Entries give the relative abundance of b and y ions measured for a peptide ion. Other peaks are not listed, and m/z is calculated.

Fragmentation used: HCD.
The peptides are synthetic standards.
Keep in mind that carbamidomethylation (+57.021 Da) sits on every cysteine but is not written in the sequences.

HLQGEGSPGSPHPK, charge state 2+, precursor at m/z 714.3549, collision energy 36
147.113 5 y1
244.166 50 y2
251.150 100 b2
381.224 6 y3
478.277 25 y4
565.273 7 b5
709.326 22 b7
719.383 34 y7
863.437 11 y9
950.433 22 b10
1049.501 30 y11
1177.560 18 y12
1184.544 10 b12
1290.644 7 y13

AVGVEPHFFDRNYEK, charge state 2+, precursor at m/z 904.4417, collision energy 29
147.113 8 y1
171.113 8 b2
228.134 22 b3
276.155 8 y2
327.203 14 b4
439.219 4 y3
456.245 9 b5
628.296 22 y9++
676.823 100 y10++
685.336 3 b12++
690.357 9 b7
709.363 20 y5
741.344 16 y11++
766.868 7 b13++
790.878 6 y12++
819.389 50 y13++
824.390 9 y6
831.389 26 b14++
837.425 8 b8
868.923 8 y14++
971.458 21 y7
984.494 5 b9
1099.521 9 b10
1118.526 27 y8
1255.585 14 y9
1352.638 83 y10
1369.665 3 b12
1481.681 21 y11
1637.771 10 y13

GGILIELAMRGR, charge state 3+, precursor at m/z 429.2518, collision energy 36
115.050 2 b2
175.119 23 y1
228.134 24 b3
232.140 10 y2
260.145 2 y4++
295.663 6 y5++
341.218 4 b4
352.205 45 y6++
416.727 52 y7++
473.269 100 y8++
519.282 5 y4
529.811 84 y9++
586.353 2 y10++
590.319 9 y5
703.403 14 y6
832.446 13 y7
945.530 2 y8